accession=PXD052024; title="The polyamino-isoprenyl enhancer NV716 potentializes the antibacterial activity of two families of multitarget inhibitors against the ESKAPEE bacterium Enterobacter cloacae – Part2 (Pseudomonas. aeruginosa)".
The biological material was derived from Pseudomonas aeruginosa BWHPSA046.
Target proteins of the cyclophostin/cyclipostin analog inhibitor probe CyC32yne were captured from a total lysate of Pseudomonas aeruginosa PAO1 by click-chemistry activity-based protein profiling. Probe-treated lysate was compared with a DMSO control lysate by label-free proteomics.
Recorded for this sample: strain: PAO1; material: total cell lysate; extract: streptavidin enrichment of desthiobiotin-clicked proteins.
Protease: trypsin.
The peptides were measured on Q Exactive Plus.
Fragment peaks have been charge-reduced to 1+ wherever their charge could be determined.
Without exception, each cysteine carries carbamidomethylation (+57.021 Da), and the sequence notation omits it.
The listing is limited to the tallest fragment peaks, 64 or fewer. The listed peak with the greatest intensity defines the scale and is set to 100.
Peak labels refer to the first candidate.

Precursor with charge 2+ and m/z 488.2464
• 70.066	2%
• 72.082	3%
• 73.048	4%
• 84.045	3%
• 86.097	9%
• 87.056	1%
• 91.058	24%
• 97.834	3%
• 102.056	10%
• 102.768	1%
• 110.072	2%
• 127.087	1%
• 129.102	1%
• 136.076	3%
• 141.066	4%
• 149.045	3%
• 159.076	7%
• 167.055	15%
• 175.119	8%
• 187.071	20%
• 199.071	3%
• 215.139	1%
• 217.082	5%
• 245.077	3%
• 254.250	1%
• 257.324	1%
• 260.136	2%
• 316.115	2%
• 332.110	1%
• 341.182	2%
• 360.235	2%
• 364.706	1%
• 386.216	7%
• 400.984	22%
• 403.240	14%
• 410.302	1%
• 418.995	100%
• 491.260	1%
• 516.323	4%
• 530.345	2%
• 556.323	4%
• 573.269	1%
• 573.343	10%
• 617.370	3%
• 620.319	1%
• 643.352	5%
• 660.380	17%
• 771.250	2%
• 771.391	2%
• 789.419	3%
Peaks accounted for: y1 +R (175.119); y3 +GK[Carbamyl] (403.240); y4 +I (516.323); y5 +G (573.343); y6 +S (660.380); y7 +E (789.419); b2 +AD (187.071); b3 +E (316.115); y3-NH3 (386.216); y5-NH3 (556.323); y6-NH3 (643.352); a2 (159.076); int(DES) (332.110); imm E-H2O (84.045); imm L/I (86.097); imm E (102.056)
Ranked matches: {"ADESGIGK[Carbamyl]R": 0.90}
Elemental formula: C38H66N14O16
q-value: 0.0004
Source protein: Beta-ketodecanoyl-[acyl-carrier-protein] synthase (PA3286, Q9HYV7)
Residues: 224-232
Taxon: Pseudomonas aeruginosa
Measured neutral mass: 974.478 Da
Residues whose order the peaks leave open: A1-D2, G7-K8